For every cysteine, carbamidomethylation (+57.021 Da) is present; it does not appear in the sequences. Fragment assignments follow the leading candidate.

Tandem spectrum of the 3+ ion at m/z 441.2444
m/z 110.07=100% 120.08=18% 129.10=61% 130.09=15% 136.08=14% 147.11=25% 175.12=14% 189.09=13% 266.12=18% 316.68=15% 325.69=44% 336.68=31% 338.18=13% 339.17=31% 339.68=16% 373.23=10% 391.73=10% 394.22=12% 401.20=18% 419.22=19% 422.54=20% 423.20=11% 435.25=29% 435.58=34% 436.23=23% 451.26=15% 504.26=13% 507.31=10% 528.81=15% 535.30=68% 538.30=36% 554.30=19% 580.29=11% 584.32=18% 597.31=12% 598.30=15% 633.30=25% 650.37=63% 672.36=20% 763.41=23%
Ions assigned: {"y1+": 147.11, "y5+": 650.37, "y5++": 325.69, "y6++": 394.22, "y9++": 528.81, "b2+": 266.12, "b4+": 436.23, "b5+": 535.30, "b6+": 672.36, "b6++": 336.68, "y1-H2O+": 129.10, "y1-NH3+": 130.09, "y10-NH3++": 584.32, "a5+": 507.31, "prec-H2O+++": 435.25, "PFK internal": 373.23, "PFKM internal": 504.26, "imm. H": 110.07, "imm. F": 120.08, "prec-H2O+++ isotope": 435.58}
ID: HQGLVHPFKMK
Reliability: 99%
Modified residues: none | Chemical formula: C61H96N18O13S | Monoisotopic mass: 1320.7125 Da | Explained intensity: 64% | Bond coverage: 5 of 10 | Measured neutral mass: 1320.711 Da | Residues the ladder does not order: H1-Q2, G3-L4, P7-M10

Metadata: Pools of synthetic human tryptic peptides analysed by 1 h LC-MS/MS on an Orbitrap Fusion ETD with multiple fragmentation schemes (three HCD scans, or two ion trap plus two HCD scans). The sample: run type: standard. Fragmentation technique: HCD. The sample consists of synthetic peptides.